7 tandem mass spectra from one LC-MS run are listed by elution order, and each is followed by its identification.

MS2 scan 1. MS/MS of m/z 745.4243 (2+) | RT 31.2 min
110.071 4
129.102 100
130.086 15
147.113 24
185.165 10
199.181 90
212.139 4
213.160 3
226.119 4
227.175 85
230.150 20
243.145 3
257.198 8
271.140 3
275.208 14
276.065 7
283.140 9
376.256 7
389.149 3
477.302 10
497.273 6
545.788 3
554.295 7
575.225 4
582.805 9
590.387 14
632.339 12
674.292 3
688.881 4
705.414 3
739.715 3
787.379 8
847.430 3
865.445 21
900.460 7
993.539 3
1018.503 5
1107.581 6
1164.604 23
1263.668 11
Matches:
1. LLVGNKC(+57.02)DLTTKK	99%
Mass error: +0.4 ppm
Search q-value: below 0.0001
Explained peaks:
110.071 4 unknown
129.102 100 y1-H2O
130.086 15 y1-NH3
147.113 24 y1
185.165 10 int(LV-CO)
199.181 90 a2
212.139 4 int(TK-H2O)
213.160 3 int(LV)
226.119 4 unknown
227.175 85 b2
230.150 20 int(TK)
243.145 3 int(NK)
257.198 8 y2-H2O
271.140 3 int(VGN)
275.208 14 y2
276.065 7 int(C(+57.02)D)
283.140 9 unknown
376.256 7 y3
389.149 3 int(C(+57.02)DL)
477.302 10 y4
497.273 6 y8++
545.788 3 unknown
554.295 7 y9++
575.225 4 unknown
582.805 9 y10++
590.387 14 y5
632.339 12 y11++
674.292 3 unknown
688.881 4 y12++
705.414 3 y6
739.715 3 unknown
787.379 8 unknown
847.430 3 y7-H2O
865.445 21 y7
900.460 7 b8
993.539 3 y8
1018.503 5 unknown
1107.581 6 y9
1164.604 23 y10
1263.668 11 y11

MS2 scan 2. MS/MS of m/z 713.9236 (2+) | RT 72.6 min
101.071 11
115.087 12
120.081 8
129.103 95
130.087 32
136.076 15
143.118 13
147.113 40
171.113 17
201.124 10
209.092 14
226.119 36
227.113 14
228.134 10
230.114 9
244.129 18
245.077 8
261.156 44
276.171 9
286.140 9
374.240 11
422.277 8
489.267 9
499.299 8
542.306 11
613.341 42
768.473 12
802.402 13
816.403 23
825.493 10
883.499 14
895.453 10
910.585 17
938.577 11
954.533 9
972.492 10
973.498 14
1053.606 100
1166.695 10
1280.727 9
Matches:
1. VAGASRIIGIDINK	99%
Mass error: +1.6 ppm
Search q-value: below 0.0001
Explained peaks:
101.071 11 unknown
115.087 12 unknown
120.081 8 unknown
129.103 95 y1-H2O
130.087 32 y1-NH3
136.076 15 unknown
143.118 13 a2
147.113 40 y1
171.113 17 b2
201.124 10 unknown
209.092 14 unknown
226.119 36 unknown
227.113 14 unknown
228.134 10 b3
230.114 9 unknown
244.129 18 y2-NH3
245.077 8 unknown
261.156 44 y2
276.171 9 unknown
286.140 9 int(GID)
374.240 11 y3
422.277 8 unknown
489.267 9 y4
499.299 8 unknown
542.306 11 b6
613.341 42 unknown
768.473 12 b8
802.402 13 unknown
816.403 23 unknown
825.493 10 b9
883.499 14 unknown
895.453 10 unknown
910.585 17 a10
938.577 11 b10
954.533 9 unknown
972.492 10 unknown
973.498 14 unknown
1053.606 100 b11
1166.695 10 b12
1280.727 9 b13

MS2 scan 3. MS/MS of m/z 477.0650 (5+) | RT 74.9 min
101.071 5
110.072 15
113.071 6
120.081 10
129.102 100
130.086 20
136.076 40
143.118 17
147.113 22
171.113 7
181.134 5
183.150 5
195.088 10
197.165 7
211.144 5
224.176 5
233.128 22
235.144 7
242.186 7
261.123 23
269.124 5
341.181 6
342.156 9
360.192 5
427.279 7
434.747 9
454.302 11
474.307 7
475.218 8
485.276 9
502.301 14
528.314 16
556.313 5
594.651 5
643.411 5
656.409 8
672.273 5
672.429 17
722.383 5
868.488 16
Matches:
1. KIPYVDSQGHFIKPDKPNGIK	90%
Mass error: -0.7 ppm
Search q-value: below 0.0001
Explained peaks:
101.071 5 immonium Q
110.072 15 immonium H
113.071 6 unknown
120.081 10 immonium F
129.102 100 y1-H2O
130.086 20 y1-NH3
136.076 40 immonium Y
143.118 17 unknown
147.113 22 y1
171.113 7 unknown
181.134 5 unknown
183.150 5 unknown
195.088 10 unknown
197.165 7 unknown
211.144 5 unknown
224.176 5 b2-H2O
233.128 22 unknown
235.144 7 unknown
242.186 7 b2
261.123 23 unknown
269.124 5 int(PNG)
341.181 6 int(KPD)
342.156 9 int(GHF)
360.192 5 int(PYV)
427.279 7 unknown
434.747 9 y8++
454.302 11 unknown
474.307 7 a4
475.218 8 int(PYVD)
485.276 9 b4-NH3
502.301 14 b4
528.314 16 y5
556.313 5 unknown
594.651 5 unknown
643.411 5 unknown
656.409 8 y6
672.273 5 unknown
672.429 17 unknown
722.383 5 unknown
868.488 16 y8

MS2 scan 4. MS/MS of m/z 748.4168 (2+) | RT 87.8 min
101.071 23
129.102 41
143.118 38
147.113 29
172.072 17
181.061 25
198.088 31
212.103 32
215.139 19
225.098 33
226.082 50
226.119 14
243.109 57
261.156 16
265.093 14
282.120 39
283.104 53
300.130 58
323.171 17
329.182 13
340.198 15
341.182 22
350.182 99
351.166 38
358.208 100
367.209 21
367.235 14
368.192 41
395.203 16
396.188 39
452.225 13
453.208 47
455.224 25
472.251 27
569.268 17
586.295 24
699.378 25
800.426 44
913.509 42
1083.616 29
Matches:
1. QNGIGILTLNNPNK	99%
Mass error: +2.4 ppm
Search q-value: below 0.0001
Explained peaks:
101.071 23 a1
129.102 41 y1-H2O
143.118 38 unknown
147.113 29 y1
172.072 17 int(NG)
181.061 25 unknown
198.088 31 unknown
212.103 32 int(NP)
215.139 19 int(LT)
225.098 33 b2-H2O
226.082 50 b2-NH3
226.119 14 unknown
243.109 57 b2
261.156 16 y2
265.093 14 unknown
282.120 39 b3-H2O
283.104 53 b3-NH3
300.130 58 b3
323.171 17 unknown
329.182 13 int(TLN)
340.198 15 y3-H2O
341.182 22 y3-NH3
350.182 99 unknown
351.166 38 unknown
358.208 100 y3
367.209 21 unknown
367.235 14 unknown
368.192 41 unknown
395.203 16 b4-H2O
396.188 39 b4-NH3
452.225 13 b5-H2O
453.208 47 b5-NH3
455.224 25 y4-NH3
472.251 27 y4
569.268 17 y5-NH3
586.295 24 y5
699.378 25 y6
800.426 44 y7
913.509 42 y8
1083.616 29 y10

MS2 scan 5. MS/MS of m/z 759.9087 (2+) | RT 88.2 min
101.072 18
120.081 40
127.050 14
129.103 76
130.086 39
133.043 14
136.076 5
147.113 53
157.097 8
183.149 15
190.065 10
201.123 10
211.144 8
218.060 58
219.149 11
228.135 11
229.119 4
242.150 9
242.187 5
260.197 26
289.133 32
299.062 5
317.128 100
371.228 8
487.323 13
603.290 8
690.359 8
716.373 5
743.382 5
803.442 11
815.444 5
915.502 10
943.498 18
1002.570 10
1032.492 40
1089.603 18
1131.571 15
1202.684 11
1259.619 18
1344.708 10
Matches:
1. C(+57.02)GVISPRFDVQLK	99%
Mass error: +0.3 ppm
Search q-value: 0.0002
Explained peaks:
101.072 18 immonium Q
120.081 40 immonium F
127.050 14 unknown
129.103 76 y1-H2O
130.086 39 y1-NH3
133.043 14 a1
136.076 5 unknown
147.113 53 y1
157.097 8 int(GV)
183.149 15 unknown
190.065 10 a2
201.123 10 int(IS)
211.144 8 unknown
218.060 58 b2
219.149 11 unknown
228.135 11 int(VQ)
229.119 4 unknown
242.150 9 int(QL)
242.187 5 y2-H2O
260.197 26 y2
289.133 32 a3
299.062 5 unknown
317.128 100 b3
371.228 8 y3-NH3
487.323 13 y4
603.290 8 unknown
690.359 8 unknown
716.373 5 unknown
743.382 5 int(PRFDVQ)
803.442 11 unknown
815.444 5 unknown
915.502 10 unknown
943.498 18 unknown
1002.570 10 y8
1032.492 40 b9
1089.603 18 y9
1131.571 15 b10
1202.684 11 y10
1259.619 18 b11
1344.708 10 unknown

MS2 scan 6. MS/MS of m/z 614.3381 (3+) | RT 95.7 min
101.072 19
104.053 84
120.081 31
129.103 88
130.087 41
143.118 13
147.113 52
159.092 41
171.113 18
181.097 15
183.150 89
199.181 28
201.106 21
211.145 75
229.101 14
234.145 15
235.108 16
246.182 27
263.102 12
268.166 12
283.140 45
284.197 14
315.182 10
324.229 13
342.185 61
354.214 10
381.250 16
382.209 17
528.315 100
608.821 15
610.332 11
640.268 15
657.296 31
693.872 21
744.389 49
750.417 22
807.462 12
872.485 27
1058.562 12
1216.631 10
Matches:
1. MPLIGLGTWKSEPGQVK	99%
Mass error: +0.4 ppm
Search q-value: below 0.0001
Explained peaks:
101.072 19 immonium Q
104.053 84 immonium M
120.081 31 unknown
129.103 88 y1-H2O
130.087 41 y1-NH3
143.118 13 int(IG-CO)
147.113 52 y1
159.092 41 immonium W
171.113 18 int(IG)
181.097 15 unknown
183.150 89 int(PL-CO)
199.181 28 unknown
201.106 21 a2
211.145 75 int(PL)
229.101 14 b2
234.145 15 unknown
235.108 16 unknown
246.182 27 y2
263.102 12 unknown
268.166 12 unknown
283.140 45 int(PGQ)
284.197 14 int(LIG)
315.182 10 int(WK)
324.229 13 int(PLI)
342.185 61 b3
354.214 10 unknown
381.250 16 int(PLIG)
382.209 17 int(PGQV)
528.315 100 y5
608.821 15 y11++
610.332 11 unknown
640.268 15 unknown
657.296 31 unknown
693.872 21 y13++
744.389 49 y7
750.417 22 y14++
807.462 12 unknown
872.485 27 y8
1058.562 12 y9
1216.631 10 y11

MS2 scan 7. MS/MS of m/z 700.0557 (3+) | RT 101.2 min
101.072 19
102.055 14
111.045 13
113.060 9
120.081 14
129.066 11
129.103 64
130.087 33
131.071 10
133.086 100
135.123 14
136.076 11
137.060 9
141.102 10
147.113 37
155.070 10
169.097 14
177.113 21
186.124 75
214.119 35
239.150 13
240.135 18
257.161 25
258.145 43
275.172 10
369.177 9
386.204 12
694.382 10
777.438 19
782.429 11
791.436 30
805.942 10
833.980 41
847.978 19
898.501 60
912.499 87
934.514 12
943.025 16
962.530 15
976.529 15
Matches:
1. NVVGGQRAAWRVLSSIEQK	90%
Mass error: +0.5 ppm
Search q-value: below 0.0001
Explained peaks:
101.072 19 immonium Q
102.055 14 immonium E
111.045 13 unknown
113.060 9 unknown
120.081 14 unknown
129.066 11 unknown
129.103 64 y1-H2O
130.087 33 y1-NH3
131.071 10 unknown
133.086 100 unknown
135.123 14 unknown
136.076 11 unknown
137.060 9 unknown
141.102 10 unknown
147.113 37 y1
155.070 10 unknown
169.097 14 unknown
177.113 21 unknown
186.124 75 a2
214.119 35 b2
239.150 13 unknown
240.135 18 unknown
257.161 25 y2-H2O
258.145 43 y2-NH3
275.172 10 y2
369.177 9 unknown
386.204 12 y3-H2O
694.382 10 unknown
777.438 19 unknown
782.429 11 b8
791.436 30 b15++
805.942 10 unknown
833.980 41 unknown
847.978 19 b16++
898.501 60 unknown
912.499 87 b17++
934.514 12 y17-NH3++
943.025 16 y17++
962.530 15 unknown
976.529 15 b18++

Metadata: Derived from Mus musculus. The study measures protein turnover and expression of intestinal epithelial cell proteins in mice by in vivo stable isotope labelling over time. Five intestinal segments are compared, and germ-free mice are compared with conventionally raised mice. Experimental condition: fraction: SAX fraction pH 11. Protein cleavage by trypsin. Dissociation method: HCD.